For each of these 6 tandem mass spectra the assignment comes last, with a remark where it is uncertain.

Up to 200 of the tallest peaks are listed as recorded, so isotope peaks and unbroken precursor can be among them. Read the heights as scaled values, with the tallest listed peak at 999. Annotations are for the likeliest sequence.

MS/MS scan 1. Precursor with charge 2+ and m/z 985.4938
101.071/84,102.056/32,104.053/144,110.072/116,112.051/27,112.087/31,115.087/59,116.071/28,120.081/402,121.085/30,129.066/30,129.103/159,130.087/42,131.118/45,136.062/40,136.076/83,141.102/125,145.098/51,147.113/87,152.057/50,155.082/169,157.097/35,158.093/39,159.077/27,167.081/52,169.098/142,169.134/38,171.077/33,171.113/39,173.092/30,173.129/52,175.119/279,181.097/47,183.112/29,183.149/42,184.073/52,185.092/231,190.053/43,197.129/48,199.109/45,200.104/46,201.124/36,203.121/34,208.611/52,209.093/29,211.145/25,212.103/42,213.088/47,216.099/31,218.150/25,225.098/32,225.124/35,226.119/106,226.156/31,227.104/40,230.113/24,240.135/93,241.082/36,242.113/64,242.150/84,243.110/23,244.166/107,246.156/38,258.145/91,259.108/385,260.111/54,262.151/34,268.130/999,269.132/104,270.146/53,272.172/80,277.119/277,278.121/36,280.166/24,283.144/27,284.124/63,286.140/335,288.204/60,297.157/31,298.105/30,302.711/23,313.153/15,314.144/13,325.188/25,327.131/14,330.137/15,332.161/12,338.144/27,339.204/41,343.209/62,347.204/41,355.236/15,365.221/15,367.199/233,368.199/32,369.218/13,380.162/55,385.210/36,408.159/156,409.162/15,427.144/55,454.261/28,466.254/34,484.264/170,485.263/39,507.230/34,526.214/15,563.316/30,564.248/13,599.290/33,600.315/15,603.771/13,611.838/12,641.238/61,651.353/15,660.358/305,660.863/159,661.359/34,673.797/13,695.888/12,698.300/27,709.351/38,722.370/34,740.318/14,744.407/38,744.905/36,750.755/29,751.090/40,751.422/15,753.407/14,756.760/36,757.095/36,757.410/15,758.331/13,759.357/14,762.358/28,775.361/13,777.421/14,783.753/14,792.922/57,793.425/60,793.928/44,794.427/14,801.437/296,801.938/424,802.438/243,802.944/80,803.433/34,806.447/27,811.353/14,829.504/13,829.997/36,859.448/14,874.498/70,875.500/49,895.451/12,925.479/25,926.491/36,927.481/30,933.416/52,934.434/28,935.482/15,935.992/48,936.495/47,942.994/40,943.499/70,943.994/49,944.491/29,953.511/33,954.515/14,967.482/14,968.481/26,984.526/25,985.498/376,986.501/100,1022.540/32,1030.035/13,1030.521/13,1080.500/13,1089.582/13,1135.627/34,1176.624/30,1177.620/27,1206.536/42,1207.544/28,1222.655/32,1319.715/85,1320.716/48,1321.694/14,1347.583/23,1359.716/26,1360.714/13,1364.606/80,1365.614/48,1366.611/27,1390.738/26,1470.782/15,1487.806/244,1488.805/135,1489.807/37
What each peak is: 147.113 y1, 218.150 y2, 365.221 y3, 563.316 y5, 806.447 y7, 953.511 y8, 709.351 y12^2+, 185.092 b2, 286.140 b3, 385.210 b4, 129.103 y1-18, 130.087 y1-17, 201.124 y2-17, 1022.540 y9-98, 1135.627 y10-98, 1222.655 y11-98, 611.838 y11-98^2+, 1319.715 y12-98, 660.358 y12-98^2+, 1390.738 y13-98, 695.888 y13-98^2+, 1487.806 y14-98, 744.407 y14-98^2+, 167.081 b2-18, 268.130 b3-18, 367.199 b4-18, 157.097 a2, 258.145 a3, 985.498 precursor^2+, 112.087 Imm-R-17, 120.081 Imm-F, 121.085 Imm-F 13C, 269.132 b3-18 13C, 368.199 b4-18 13C, 660.863 y12-98^2+ 13C, 661.359 y12-98^2+ 13C2, 744.905 y14-98^2+ 13C, 954.515 y8 13C, 1320.716 y12-98 13C, 1488.805 y14-98 13C, 1489.807 y14-98 13C2
Putative peptide: [Acetyl]-AATVPAPSLS[Phospho]FSRPTFAK
Posterior probability: 50%
Alternative assignments: [Acetyl]-AATVPAPSLSFSRPT[Phospho]FAK (prob. 20%); [Acetyl]-AATVPAPSLSFS[Phospho]RPTFAK (prob. 15%); [Acetyl]-AATVPAPS[Phospho]LSFSRPTFAK (prob. 15%)

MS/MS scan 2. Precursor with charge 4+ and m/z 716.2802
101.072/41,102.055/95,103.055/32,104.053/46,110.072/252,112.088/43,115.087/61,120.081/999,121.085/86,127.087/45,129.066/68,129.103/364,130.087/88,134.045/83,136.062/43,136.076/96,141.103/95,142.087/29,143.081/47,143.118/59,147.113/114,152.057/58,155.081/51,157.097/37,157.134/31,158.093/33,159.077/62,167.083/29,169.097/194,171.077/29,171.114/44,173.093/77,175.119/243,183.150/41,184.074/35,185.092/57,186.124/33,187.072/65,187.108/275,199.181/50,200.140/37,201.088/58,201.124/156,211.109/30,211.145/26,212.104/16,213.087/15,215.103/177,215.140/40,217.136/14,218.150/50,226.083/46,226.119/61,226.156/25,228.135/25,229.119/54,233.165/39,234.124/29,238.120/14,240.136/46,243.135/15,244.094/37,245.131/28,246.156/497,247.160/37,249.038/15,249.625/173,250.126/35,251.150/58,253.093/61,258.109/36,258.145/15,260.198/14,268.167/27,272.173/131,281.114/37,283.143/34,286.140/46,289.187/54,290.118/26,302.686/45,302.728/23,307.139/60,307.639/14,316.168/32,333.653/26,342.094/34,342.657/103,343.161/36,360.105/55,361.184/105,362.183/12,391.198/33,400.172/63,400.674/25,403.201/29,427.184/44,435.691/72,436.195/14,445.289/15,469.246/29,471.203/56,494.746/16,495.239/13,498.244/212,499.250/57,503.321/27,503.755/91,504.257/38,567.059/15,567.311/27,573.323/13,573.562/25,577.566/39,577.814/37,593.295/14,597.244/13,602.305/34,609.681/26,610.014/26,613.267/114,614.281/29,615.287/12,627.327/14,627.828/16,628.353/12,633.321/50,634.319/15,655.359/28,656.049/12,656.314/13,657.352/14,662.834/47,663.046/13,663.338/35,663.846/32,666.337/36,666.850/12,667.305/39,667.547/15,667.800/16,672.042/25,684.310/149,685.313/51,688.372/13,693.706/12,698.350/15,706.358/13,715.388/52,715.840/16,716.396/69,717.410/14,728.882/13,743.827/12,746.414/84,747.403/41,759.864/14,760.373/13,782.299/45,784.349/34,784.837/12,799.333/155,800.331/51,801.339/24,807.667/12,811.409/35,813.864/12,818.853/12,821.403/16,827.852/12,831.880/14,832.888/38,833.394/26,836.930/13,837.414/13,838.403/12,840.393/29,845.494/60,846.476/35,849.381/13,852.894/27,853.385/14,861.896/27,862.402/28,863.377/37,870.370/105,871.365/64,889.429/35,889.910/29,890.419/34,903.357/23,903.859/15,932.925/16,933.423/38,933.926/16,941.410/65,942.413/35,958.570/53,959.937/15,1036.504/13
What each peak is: 175.119 y1, 246.156 y2, 361.184 y3, 498.244 y4, 249.625 y4^2+, 613.267 y5, 307.139 y5^2+, 684.310 y6, 342.657 y6^2+, 799.333 y7, 400.172 y7^2+, 870.370 y8, 435.691 y8^2+, 941.410 y9, 471.203 y9^2+, 782.299 b6, 158.093 y1-17, 333.653 y6-18^2+, 244.094 b3-98, 469.246 b8-98^2+, 115.087 internal-AA-28, 143.081 internal-AA, 157.097 internal-PS-28, 159.077 internal-SA, 167.083 internal-PS-18, 185.092 internal-PS, 187.072 internal-AD, 253.093 internal-DH, 258.109 internal-AAD, 104.053 Imm-M, 110.072 Imm-H, 112.088 Imm-R-17, 120.081 Imm-F, 121.085 Imm-F 13C, 247.160 y2 13C, 250.126 y4^2+ 13C, 307.639 y5^2+ 13C, 343.161 y6^2+ 13C, 400.674 y7^2+ 13C, 436.195 y8^2+ 13C, 499.250 y4 13C, 685.313 y6 13C, 800.331 y7 13C, 801.339 y7 13C2, 942.413 y9 13C
Putative peptide: S[Phospho]SSFHRPRS[Phospho]PSM[Oxidation]DDSAAADADHDAR
Posterior probability: 25%
Alternative assignments: SS[Phospho]SFHRPRS[Phospho]PSM[Oxidation]DDSAAADADHDAR (prob. 15%); SSS[Phospho]FHRPRS[Phospho]PSM[Oxidation]DDSAAADADHDAR (prob. 10%); S[Phospho]SSFHRPRSPS[Phospho]M[Oxidation]DDSAAADADHDAR (prob. 5%)

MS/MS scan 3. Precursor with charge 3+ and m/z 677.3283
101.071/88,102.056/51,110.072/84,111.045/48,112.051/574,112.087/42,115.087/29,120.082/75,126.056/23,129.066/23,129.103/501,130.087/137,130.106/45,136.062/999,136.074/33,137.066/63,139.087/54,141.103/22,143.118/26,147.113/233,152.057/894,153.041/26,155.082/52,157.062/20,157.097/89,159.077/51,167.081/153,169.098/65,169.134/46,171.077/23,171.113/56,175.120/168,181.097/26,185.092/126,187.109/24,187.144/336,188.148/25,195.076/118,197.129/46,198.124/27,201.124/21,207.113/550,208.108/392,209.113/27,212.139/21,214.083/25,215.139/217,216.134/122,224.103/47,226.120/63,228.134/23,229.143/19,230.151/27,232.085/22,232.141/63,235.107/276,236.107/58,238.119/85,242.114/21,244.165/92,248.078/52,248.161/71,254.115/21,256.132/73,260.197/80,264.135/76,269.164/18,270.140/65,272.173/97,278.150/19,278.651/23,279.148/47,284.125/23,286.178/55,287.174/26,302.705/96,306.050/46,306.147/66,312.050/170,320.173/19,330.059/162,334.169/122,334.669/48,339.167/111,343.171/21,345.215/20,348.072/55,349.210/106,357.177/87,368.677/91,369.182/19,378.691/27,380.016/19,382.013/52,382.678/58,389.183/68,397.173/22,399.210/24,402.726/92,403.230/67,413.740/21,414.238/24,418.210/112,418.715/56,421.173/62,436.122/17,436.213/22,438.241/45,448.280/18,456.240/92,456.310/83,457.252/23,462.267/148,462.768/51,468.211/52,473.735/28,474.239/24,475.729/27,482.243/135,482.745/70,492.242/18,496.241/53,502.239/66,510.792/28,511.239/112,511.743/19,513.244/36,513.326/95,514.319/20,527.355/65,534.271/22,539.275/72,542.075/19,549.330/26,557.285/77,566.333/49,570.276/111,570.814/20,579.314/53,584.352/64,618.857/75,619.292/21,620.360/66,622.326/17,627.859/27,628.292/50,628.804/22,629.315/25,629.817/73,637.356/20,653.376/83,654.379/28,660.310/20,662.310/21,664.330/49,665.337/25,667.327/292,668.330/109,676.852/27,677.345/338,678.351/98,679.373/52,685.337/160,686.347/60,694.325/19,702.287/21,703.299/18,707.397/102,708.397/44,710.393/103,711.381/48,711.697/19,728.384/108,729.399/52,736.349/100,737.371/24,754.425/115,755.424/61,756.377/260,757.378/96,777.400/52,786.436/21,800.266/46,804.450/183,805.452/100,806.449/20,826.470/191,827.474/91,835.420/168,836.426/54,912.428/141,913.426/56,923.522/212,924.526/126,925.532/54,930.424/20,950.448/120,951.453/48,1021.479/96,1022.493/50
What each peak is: 147.113 y1, 260.197 y2, 456.310 y4, 527.355 y5, 826.470 y8, 413.740 y8^2+, 923.522 y9, 462.267 y9^2+, 510.792 y10^2+, 399.210 b4, 456.240 b5, 557.285 b6, 279.148 b6^2+, 685.337 b7, 343.171 b7^2+, 756.377 b8, 378.691 b8^2+, 129.103 y1-18, 130.087 y1-17, 628.804 y12-18^2+, 664.330 y13-18^2+, 539.275 b6-18, 270.140 b6-18^2+, 667.327 b7-18, 334.169 b7-18^2+, 912.428 b10-98, 728.384 a8, 101.071 Imm-Q, 112.087 Imm-R-17, 130.106 y1-18 13C, 334.669 b7-18^2+ 13C, 462.768 y9^2+ 13C, 668.330 b7-18 13C, 757.378 b8 13C, 827.474 y8 13C, 913.426 b10-98 13C, 924.526 y9 13C, 925.532 y9 13C2
Putative peptide: RGGQGTQASS[Phospho]PPPSDAPVIK
Posterior probability: 70%
Alternative assignments: RGGQGTQAS[Phospho]SPPPSDAPVIK (prob. 30%)

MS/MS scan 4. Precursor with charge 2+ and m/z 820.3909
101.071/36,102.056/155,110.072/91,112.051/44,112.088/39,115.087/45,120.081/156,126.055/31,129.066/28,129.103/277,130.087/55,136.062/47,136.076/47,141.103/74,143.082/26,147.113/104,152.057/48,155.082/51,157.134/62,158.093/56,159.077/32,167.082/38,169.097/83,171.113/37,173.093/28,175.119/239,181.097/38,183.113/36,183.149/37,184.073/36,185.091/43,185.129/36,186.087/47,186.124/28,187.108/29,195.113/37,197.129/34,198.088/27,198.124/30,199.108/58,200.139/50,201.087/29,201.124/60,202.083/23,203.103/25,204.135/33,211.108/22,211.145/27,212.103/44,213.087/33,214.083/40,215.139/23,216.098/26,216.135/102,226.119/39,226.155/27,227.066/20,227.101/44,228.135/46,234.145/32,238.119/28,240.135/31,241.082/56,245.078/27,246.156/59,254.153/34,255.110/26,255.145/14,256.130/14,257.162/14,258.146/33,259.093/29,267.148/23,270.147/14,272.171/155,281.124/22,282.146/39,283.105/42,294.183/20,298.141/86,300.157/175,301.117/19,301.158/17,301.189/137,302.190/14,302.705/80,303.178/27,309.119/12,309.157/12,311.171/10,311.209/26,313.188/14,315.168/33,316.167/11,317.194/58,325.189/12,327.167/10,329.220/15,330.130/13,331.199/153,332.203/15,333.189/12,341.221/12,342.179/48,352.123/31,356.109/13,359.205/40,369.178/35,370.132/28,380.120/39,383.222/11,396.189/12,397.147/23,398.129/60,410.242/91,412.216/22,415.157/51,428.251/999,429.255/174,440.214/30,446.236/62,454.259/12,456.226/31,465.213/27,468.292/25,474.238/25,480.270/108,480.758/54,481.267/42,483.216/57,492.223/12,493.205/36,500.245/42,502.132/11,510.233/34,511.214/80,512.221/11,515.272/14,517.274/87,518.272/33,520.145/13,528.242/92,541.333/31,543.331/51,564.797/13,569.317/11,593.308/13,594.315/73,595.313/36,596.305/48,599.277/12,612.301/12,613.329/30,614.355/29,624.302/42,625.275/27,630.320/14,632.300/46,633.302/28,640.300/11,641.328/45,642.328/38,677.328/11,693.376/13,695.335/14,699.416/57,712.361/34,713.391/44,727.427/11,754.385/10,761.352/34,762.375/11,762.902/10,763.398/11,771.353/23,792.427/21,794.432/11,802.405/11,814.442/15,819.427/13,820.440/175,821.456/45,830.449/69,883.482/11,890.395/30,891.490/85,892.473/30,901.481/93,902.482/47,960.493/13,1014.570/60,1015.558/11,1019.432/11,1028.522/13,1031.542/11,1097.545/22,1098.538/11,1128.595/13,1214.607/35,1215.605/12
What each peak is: 147.113 y1, 234.145 y2, 331.199 y3, 428.251 y4, 541.333 y5, 699.416 y7, 830.449 y8, 901.481 y9, 1014.570 y10, 129.103 y1-18, 130.087 y1-17, 216.135 y2-18, 313.188 y3-18, 410.242 y4-18, 883.482 y9-18, 214.083 b3-18, 301.117 b4-98, 415.157 b5-98, 528.242 b6-98, 641.328 b7-98, 712.361 b8-98, 282.146 internal-PPS, 316.167 internal-LAM, 341.221 internal-NLL, 429.255 internal-LLAM, 332.203 y3 13C, 642.328 b7-98 13C, 902.482 y9 13C
Putative peptide: GSSS[Phospho]NLLAMGTLPPSK
Posterior probability: 55%
Alternative assignments: GSS[Phospho]SNLLAMGTLPPSK (prob. 35%); GS[Phospho]SSNLLAMGTLPPSK (prob. 10%)

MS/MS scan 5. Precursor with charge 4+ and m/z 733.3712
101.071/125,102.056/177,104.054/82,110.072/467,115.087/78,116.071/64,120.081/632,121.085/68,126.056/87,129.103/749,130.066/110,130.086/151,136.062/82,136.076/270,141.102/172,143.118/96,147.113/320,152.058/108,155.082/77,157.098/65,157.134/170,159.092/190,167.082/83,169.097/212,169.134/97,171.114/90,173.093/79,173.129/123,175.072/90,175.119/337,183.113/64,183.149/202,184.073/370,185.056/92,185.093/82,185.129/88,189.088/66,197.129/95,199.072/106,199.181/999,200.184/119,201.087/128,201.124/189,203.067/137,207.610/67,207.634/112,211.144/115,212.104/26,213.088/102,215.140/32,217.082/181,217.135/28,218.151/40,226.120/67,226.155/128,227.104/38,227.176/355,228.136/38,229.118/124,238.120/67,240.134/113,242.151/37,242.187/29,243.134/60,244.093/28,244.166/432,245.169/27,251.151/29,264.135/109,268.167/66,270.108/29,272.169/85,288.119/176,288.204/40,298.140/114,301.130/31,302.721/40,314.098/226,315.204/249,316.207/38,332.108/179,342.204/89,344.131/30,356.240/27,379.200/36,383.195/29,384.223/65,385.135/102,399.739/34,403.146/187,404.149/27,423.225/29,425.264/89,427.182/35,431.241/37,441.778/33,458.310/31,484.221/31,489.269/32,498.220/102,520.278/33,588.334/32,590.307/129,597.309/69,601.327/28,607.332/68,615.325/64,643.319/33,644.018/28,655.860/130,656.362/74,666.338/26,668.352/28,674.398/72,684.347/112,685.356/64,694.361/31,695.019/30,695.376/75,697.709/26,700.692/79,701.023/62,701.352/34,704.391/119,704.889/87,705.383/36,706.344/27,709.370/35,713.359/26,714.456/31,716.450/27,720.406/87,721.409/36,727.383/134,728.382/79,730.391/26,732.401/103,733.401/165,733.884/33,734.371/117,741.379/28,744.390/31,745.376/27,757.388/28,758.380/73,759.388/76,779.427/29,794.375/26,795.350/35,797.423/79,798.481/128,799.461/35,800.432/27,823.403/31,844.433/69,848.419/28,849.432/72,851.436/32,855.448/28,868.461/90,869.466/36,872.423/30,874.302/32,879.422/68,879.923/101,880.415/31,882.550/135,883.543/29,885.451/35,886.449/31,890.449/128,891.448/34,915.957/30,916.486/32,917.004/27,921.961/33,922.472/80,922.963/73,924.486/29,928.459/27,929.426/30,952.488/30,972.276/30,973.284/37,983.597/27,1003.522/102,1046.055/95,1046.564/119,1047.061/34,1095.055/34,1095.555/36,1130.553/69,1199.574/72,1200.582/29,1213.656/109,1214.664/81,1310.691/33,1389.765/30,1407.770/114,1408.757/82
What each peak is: 147.113 y1, 244.166 y2, 489.269 y5, 590.307 y6, 727.383 y7, 243.134 y7^3+, 890.449 y8, 1003.522 y9, 1213.656 y11, 607.332 y11^2+, 1310.691 y12, 655.860 y12^2+, 1407.770 y13, 704.391 y13^2+, 1095.055 y20^2+, 227.176 b2, 342.204 b3, 643.319 b18^3+, 129.103 y1-18, 130.086 y1-17, 226.155 y2-18, 384.223 y4-18, 709.370 y7-18, 872.423 y8-18, 1389.765 y13-18, 695.376 y13-18^2+, 1046.055 y20-98^2+, 713.359 b14-98^2+, 199.181 a2, 244.093 internal-GDA, 270.108 internal-SEA-18, 288.119 internal-SEA, 314.098 internal-DSE-18, 332.108 internal-DSE, 356.240 internal-ARK, 403.146 internal-DSEA, 721.409 internal-PPILYH, 102.056 Imm-E, 110.072 Imm-H, 136.076 Imm-Y, 200.184 a2 13C, 245.169 y2 13C, 404.149 internal-DSEA 13C, 656.362 y12^2+ 13C, 704.889 y13^2+ 13C, 728.382 y7 13C, 891.448 y8 13C, 1046.564 y20-98^2+ 13C, 1047.061 y20-98^2+ 13C2, 1095.555 y20^2+ 13C, 1214.664 y11 13C
Putative peptide: ILDSEALSGDARKS[Phospho]PPPILYHTSGTPK
Posterior probability: 60%
Alternative assignments: ILDSEALS[Phospho]GDARKSPPPILYHTSGTPK (prob. 25%)

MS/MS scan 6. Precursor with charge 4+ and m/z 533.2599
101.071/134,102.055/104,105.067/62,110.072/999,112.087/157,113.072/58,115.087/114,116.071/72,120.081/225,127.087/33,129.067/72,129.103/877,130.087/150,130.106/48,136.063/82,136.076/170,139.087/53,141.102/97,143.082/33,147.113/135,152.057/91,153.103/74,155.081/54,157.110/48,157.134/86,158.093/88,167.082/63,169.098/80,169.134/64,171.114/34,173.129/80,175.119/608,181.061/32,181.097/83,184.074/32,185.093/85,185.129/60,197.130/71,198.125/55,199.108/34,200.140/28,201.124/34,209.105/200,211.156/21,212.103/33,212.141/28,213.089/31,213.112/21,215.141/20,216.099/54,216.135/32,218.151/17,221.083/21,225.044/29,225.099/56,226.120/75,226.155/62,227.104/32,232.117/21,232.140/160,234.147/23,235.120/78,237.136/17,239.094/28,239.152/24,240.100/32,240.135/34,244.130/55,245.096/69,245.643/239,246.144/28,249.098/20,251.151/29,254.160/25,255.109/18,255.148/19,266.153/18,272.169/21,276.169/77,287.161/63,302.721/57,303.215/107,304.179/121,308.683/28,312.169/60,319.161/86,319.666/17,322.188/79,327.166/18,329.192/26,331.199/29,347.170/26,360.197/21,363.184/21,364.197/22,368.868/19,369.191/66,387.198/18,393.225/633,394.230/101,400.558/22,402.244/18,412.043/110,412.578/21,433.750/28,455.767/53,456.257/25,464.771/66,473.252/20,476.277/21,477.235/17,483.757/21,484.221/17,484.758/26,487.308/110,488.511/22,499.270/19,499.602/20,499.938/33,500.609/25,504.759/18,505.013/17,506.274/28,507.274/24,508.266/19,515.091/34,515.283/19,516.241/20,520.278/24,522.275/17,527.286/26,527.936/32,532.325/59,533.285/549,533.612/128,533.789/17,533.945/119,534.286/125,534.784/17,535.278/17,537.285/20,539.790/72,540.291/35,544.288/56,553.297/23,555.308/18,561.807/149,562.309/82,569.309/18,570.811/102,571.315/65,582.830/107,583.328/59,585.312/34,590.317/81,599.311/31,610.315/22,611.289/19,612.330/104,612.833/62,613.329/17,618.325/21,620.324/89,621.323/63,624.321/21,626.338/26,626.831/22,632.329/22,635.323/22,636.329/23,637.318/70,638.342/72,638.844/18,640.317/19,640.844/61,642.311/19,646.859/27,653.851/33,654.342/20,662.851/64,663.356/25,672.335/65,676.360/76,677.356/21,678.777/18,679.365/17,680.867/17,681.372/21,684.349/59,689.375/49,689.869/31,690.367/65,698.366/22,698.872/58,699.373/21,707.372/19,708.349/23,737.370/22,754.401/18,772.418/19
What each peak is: 175.119 y1, 303.215 y2, 464.771 y8^2+, 570.811 y10^2+, 209.105 b2, 322.188 b3, 393.225 b4, 245.643 b5^2+, 637.318 b6, 319.161 b6^2+, 708.349 b7, 157.110 y1-18, 158.093 y1-17, 329.192 y6-18^2+, 455.767 y8-18^2+, 456.257 y8-17^2+, 561.807 y10-18^2+, 612.330 y11-98^2+, 662.851 y12-98^2+, 698.366 y13-98^2+, 304.179 b3-18, 369.191 internal-PDR, 110.072 Imm-H, 112.087 Imm-R-17, 246.144 b5^2+ 13C, 319.666 b6^2+ 13C, 394.230 b4 13C, 562.309 y10-18^2+ 13C, 571.315 y10^2+ 13C, 612.833 y11-98^2+ 13C, 613.329 y11-98^2+ 13C2, 663.356 y12-98^2+ 13C
Putative peptide: HALAPM[Oxidation]ATT[Phospho]PDRPTSPSKR
Posterior probability: 70%
Alternative assignments: HALAPM[Oxidation]ATTPDRPTS[Phospho]PSKR (prob. 20%)

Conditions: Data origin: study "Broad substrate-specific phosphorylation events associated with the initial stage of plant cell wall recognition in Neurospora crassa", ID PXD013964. The sample is from Neurospora crassa. Enzymatic digestion was performed using trypsin. Note that the instrument was Q Exactive.